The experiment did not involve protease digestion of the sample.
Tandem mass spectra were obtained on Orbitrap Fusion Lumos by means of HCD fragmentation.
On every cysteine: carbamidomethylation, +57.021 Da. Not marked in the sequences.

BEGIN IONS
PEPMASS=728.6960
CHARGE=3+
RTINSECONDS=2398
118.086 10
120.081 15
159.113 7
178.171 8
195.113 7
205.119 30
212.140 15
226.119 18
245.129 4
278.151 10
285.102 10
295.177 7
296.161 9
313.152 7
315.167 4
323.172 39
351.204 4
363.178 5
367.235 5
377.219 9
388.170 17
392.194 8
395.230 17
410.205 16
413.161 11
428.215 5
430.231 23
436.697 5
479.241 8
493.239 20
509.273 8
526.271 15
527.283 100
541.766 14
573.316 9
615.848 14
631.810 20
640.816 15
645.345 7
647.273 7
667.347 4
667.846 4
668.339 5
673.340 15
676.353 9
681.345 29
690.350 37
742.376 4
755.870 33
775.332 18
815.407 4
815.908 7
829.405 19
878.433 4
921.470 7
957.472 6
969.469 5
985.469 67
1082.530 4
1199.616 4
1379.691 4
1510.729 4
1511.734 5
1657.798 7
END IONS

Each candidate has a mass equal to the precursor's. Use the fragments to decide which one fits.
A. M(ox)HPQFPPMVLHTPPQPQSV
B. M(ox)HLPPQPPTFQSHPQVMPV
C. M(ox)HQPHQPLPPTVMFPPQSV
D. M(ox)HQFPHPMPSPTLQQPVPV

C, that is, M(ox)HQPHQPLPPTVMFPPQSV. Ion matches (b and y): 5 for A, 4 for B, 22 for C and 4 for D.

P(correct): 98%
Peak annotations:
mz,ion
527.283,y5
985.469,b8
323.172,internal PPQ
690.350,b12^2
755.870,b13^2
205.119,y2
681.345,b12-H2O^2
430.231,y4
631.810,b11-H2O^2
493.239,b8^2
829.405,b14^2
775.332,b6
226.119,internal QP
395.230,internal PPTV
388.170,b6^2
410.205,internal PPQS
120.081,imm F
526.271,internal PPTVM
673.340,internal PPTVMF
640.816,b11^2
541.766,b9^2
413.161,b3
285.102,b2
118.086,y1
278.151,internal PPT-H2O
573.316,internal PHQPL
296.161,internal PPT
509.273,y5-H2O
921.470,b8-CH4SO
313.152,internal PQS
1657.798,b14
195.113,internal PP
647.273,b5
957.472,a8
436.697,b7^2
1511.734,b13 isotope
363.178,internal HQP
1379.691,b12
315.167,y3-H2O
1510.729,b13
1199.616,y11
245.129,internal FP
1082.530,b9